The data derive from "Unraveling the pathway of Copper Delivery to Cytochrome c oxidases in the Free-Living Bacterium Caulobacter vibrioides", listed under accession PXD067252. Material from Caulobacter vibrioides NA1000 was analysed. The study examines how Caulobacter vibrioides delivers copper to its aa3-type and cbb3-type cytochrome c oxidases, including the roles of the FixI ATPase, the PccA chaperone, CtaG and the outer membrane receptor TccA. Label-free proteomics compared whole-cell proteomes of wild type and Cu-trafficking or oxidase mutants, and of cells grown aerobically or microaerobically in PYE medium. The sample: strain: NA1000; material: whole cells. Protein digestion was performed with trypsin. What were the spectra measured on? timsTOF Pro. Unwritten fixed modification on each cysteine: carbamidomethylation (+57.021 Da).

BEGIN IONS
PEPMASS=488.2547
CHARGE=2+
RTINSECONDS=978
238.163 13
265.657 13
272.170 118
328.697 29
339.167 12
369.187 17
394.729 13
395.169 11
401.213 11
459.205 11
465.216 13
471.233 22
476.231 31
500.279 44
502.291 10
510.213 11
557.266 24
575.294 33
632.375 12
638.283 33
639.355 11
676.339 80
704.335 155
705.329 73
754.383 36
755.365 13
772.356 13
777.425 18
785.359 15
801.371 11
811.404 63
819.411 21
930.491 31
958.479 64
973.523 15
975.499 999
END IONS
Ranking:
1. FGDRVEPR (99%)
Mods: none
Error: +1.5 ppm
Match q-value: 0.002
Stretches of unproven order: F1-D3, P7-R8
Assignments: 975.499 [parent] | 704.335 [b6] | 272.170 [y2] | 676.339 [a6] | 811.404 [y7-NH3] | 500.279 [y4] | 754.383 [y6-NH3] | 575.294 [b5] | 476.231 [b4] | 328.697 [y5^2] | 639.355 [y5-NH3] | 401.213 [y3] | 459.205 [b4-NH3]